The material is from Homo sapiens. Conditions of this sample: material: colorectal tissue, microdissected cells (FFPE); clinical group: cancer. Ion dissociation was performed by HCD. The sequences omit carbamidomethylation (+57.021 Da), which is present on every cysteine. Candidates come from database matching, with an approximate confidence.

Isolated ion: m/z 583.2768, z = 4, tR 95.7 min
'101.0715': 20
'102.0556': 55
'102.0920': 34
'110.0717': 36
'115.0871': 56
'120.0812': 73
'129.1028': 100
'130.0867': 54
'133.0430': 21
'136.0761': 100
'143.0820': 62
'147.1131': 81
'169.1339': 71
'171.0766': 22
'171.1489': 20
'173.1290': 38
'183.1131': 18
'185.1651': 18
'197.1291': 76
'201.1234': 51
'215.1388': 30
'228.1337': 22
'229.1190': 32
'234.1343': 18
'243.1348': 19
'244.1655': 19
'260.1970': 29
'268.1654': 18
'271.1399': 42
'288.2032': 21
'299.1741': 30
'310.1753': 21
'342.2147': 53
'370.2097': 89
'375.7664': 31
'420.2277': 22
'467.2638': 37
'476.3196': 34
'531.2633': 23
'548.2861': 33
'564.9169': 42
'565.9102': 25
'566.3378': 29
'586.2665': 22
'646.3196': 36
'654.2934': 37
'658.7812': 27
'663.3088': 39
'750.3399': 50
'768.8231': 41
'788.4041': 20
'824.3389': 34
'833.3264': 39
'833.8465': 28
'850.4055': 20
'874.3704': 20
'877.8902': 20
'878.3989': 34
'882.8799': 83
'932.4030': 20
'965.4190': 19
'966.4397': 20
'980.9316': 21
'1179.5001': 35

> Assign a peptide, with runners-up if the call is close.
AAAGVPVVEGYHGEDQSDQCLK
Certainty: high, 99%
Alternatives: none in contention

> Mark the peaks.
147.1131 y1, 260.1970 y2, 420.2277 y3, 548.2861 y4, 663.3088 y5, 750.3399 y6, 878.3989 y7, 1179.5001 y10, 658.7812 y11++, 768.8231 y13++, 882.8799 y15++, 932.4030 y16++, 980.9316 y17++, 654.2934 y17+++, 143.0820 b2, 271.1399 b4, 370.2097 b5, 467.2638 b6, 566.3378 b7, 129.1028 y1-H2O, 130.0867 y1-NH3, 531.2633 y4-NH3, 824.3389 y14-H2O++, 874.3704 y15-NH3++, 115.0871 a2, 342.2147 a5, 169.1339 int VP-CO, 197.1291 int VP, 201.1234 int VE-CO, 228.1337 int AGV, 229.1190 int VE, 299.1741 int AAGV, 101.0715 immonium Q, 102.0556 immonium E, 110.0717 immonium H, 133.0430 immonium C(cam), 136.0761 immonium Y

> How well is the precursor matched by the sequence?
The calculated m/z comes out at 583.2734, for an error of +5.8 ppm.

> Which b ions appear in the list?
b2, b4, b5, b6 and b7.